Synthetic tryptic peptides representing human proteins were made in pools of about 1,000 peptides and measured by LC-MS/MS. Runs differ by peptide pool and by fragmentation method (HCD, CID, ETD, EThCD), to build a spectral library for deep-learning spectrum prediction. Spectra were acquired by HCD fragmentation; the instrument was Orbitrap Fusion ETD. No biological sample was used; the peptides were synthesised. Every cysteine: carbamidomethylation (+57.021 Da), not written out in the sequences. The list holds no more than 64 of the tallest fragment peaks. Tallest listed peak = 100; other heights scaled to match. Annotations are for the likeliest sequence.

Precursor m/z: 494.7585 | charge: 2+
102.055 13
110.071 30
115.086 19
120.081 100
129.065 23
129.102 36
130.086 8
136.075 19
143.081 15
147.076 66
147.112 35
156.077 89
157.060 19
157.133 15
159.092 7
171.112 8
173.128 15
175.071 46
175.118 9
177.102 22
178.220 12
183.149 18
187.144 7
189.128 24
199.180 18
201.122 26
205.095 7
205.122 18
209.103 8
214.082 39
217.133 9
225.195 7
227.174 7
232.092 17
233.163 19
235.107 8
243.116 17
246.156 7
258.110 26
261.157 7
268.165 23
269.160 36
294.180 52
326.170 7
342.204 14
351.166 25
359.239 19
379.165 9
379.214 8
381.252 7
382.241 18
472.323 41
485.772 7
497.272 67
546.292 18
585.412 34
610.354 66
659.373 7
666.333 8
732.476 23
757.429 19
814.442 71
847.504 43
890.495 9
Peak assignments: 156.077 = y1 +H, 269.160 = y2 +L, 382.241 = y3 +L, 497.272 = y4 +D, 610.354 = y5 +I, 757.429 = y6 +F, 379.214 = y6²⁺, 814.442 = y7 +G, 175.071 = b2 +SS, 232.092 = b3 +G, 379.165 = b4 +F, 157.060 = b2-H2O, 214.082 = b3-H2O, 147.076 = a2, 351.166 = a4, 177.102 = int GF-CO, 199.180 = int LL-CO, 205.095 = int GF, 227.174 = int LL, 233.163 = int FI-CO, 261.157 = int FI, 342.204 = int IDL, 110.071 = H immonium, 120.081 = F immonium
Top hit: SSGFIDLLH, 0.99
Calculated monoisotopic mass: 987.5025 Da | Intensity explained: 54% | Backbone bonds with an ion: 7 of 8